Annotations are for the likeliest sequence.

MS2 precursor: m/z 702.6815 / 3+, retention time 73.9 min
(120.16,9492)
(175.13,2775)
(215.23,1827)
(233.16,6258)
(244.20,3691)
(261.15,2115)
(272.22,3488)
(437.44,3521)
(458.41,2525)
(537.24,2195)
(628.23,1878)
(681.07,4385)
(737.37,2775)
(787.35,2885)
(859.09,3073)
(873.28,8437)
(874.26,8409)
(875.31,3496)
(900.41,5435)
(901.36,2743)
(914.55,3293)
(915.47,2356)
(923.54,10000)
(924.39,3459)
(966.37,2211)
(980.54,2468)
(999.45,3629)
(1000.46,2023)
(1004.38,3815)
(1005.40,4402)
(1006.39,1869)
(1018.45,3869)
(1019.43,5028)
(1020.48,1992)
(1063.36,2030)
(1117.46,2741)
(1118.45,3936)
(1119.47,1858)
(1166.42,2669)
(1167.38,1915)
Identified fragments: 923.54 y15(2+); 120.16 Imm-F; 233.16 a2; 681.07 y11(2+); 859.09 y14(2+); 175.13 y1; 737.37 y6; 1166.42 y10; 966.37 y8 or b16(2+); 537.24 y4; 261.15 b2; 1167.38 y10 M+1; 628.23 b10(2+)
Putative peptide: FLEDQLH[Carbamidomethyl]SLNDSLSFQR, 70%; else FLEDQLHSLND[Carbamidomethyl]SLSFQR, 10%; else other, 20%
These differ only in where the modification sits.
Precursor neutral mass: 2105.023 Da

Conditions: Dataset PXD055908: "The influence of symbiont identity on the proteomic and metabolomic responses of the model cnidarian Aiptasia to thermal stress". Source species: Exaiptasia diaphana. Proteins were cut into peptides with trypsin. The spectra come from Orbitrap Fusion Lumos, and fragmentation was by HCD. Low-resolution MS/MS; allow 0.5 m/z on fragment masses.